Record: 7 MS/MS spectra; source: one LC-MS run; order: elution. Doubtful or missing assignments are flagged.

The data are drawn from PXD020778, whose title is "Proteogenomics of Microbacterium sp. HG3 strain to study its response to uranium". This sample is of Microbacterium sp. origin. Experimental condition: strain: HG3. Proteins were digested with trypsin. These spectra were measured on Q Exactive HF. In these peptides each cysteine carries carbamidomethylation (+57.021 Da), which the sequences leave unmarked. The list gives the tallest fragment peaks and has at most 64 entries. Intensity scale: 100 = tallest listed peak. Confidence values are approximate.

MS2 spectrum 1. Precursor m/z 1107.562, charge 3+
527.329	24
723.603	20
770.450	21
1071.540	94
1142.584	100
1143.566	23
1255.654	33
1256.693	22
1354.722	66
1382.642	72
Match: RGVDVDAHGGAEFAPGTAASVVLAGDETAAPAIAR at M+1, 60%
Peak identities:
527.329	24	y5+
723.603	20	none
770.450	21	y8+
1071.540	94	y11+
1142.584	100	y12+
1143.566	23	none
1255.654	33	y13+
1256.693	22	none
1354.722	66	y14+
1382.642	72	b14+

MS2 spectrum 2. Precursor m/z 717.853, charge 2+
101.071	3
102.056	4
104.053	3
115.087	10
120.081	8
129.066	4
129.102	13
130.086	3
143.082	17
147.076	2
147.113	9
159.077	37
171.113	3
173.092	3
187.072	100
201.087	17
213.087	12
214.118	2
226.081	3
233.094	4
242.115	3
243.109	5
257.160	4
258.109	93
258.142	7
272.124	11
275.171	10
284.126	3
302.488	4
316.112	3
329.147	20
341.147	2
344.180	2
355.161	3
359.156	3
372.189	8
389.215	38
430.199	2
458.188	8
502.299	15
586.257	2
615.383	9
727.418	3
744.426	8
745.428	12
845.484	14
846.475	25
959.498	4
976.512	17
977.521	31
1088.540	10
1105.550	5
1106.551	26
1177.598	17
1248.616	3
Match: DAAAEMTELLNQK at M+1, 99%
Explained intensity: 82%; Residues the ladder does not order: D1-A2, M6-T7
Peak identities:
101.071	3	immonium Q
102.056	4	immonium E
104.053	3	immonium M
115.087	10	internal AA-CO
120.081	8	none
129.066	4	none
129.102	13	y1-H2O+
130.086	3	y1-NH3+
143.082	17	internal AA
147.076	2	none
147.113	9	y1+
159.077	37	a2+
171.113	3	none
173.092	3	internal AE-CO
187.072	100	b2+
201.087	17	internal AE
213.087	12	none
214.118	2	internal AAA
226.081	3	none
233.094	4	internal MT
242.115	3	none
243.109	5	internal NQ
257.160	4	y2-H2O+
258.109	93	b3+
258.142	7	y2-NH3+
272.124	11	internal AAE
275.171	10	y2+
284.126	3	none
302.488	4	none
316.112	3	none
329.147	20	b4+
341.147	2	none
344.180	2	internal TEL
355.161	3	none
359.156	3	none
372.189	8	y3-NH3+
389.215	38	y3+
430.199	2	none
458.188	8	b5+
502.299	15	y4+
586.257	2	none
615.383	9	y5+
727.418	3	none
744.426	8	y6+
745.428	12	y6+ iso1
845.484	14	none
846.475	25	none
959.498	4	none
976.512	17	y8+
977.521	31	y8+ iso1
1088.540	10	y9-NH3+
1105.550	5	y9+
1106.551	26	y9+ iso1
1177.598	17	none
1248.616	3	none

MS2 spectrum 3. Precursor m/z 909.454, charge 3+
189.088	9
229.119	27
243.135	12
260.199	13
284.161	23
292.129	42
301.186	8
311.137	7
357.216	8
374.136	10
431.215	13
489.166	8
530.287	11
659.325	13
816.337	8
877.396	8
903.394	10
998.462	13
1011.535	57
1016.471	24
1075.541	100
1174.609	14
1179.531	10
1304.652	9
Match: STLEVEDEIYQIEVPM(+15.99)EDVVEIK at M+3, 90%
Explained intensity: 87%; Residues the ladder does not order: S1-T2, L3-E4, D7-E8, Q11-E13, P15-E21, I22-K23
Peak identities:
189.088	9	b2+
229.119	27	internal EV
243.135	12	internal LE
260.199	13	y2+
284.161	23	b3-H2O+
292.129	42	internal YQ
301.186	8	none
311.137	7	none
357.216	8	none
374.136	10	none
431.215	13	b4+
489.166	8	internal PM(+15.99)ED
530.287	11	b5+
659.325	13	b6+
816.337	8	none
877.396	8	none
903.394	10	b8+
998.462	13	b9-H2O+
1011.535	57	y9-CH4SO+
1016.471	24	b9+
1075.541	100	y9+
1174.609	14	y10+
1179.531	10	b10+
1304.652	9	none

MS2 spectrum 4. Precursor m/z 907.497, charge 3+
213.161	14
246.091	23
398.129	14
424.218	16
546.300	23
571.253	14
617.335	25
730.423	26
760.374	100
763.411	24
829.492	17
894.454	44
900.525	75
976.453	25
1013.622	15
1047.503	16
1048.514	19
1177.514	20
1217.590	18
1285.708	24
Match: AHALELGAMPVSASVGSQIAVLAAATGAR at M+1, 70% or AHAIELGAMPISAAVGSQIAVLAAATGAR at M+3, 15%
Different peptides fit this precursor.
Peak identities under the best match:
213.161	14	internal VL
246.091	23	none
398.129	14	none
424.218	16	none
546.300	23	y6+
571.253	14	none
617.335	25	y7+
730.423	26	y8+
760.374	100	none
763.411	24	b8+
829.492	17	y9+
894.454	44	b9+
900.525	75	y10+
976.453	25	none
1013.622	15	y11+
1047.503	16	none
1048.514	19	none
1177.514	20	none
1217.590	18	none
1285.708	24	y14+

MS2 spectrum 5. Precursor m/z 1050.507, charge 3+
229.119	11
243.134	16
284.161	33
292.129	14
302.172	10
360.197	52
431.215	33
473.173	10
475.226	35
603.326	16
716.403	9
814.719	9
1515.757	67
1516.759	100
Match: STLEVEDEIYQVEVPMEDVVEIKN(+0.98)GQR, 85%
Explained intensity: 98%; Residues the ladder does not order: S1-L3, V5-V14, P15-E21, G25-R27
Peak identities:
229.119	11	internal EV
243.134	16	internal LE
284.161	33	b3-H2O+
292.129	14	internal YQ
302.172	10	b3+
360.197	52	y3+
431.215	33	b4+
473.173	10	internal PMED
475.226	35	y4+
603.326	16	y5+
716.403	9	y6+
814.719	9	none
1515.757	67	y13+
1516.759	100	y13+ iso1

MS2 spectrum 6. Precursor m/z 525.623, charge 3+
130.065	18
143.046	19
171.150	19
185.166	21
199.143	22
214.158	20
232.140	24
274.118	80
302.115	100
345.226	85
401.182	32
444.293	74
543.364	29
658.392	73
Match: EWVVIDATDVVLGR at M+3, 90%
Explained intensity: 53%; Residues the ladder does not order: E1-T8, G13-R14
Peak identities:
130.065	18	none
143.046	19	none
171.150	19	internal VV-CO
185.166	21	none
199.143	22	internal VV
214.158	20	none
232.140	24	y2+
274.118	80	none
302.115	100	none
345.226	85	y3+
401.182	32	none
444.293	74	y4+
543.364	29	y5+
658.392	73	y6+

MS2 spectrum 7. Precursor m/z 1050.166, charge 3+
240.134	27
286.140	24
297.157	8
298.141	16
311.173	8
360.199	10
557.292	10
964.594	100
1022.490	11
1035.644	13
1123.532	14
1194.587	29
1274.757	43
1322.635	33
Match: GDLLASPDATASYVYEATGAATDDFTALANR at M+1, 60%
Peak identities:
240.134	27	none
286.140	24	b3+
297.157	8	none
298.141	16	none
311.173	8	none
360.199	10	y3+
557.292	10	b6+
964.594	100	none
1022.490	11	y9+
1035.644	13	none
1123.532	14	y10+
1194.587	29	none
1274.757	43	none
1322.635	33	y13+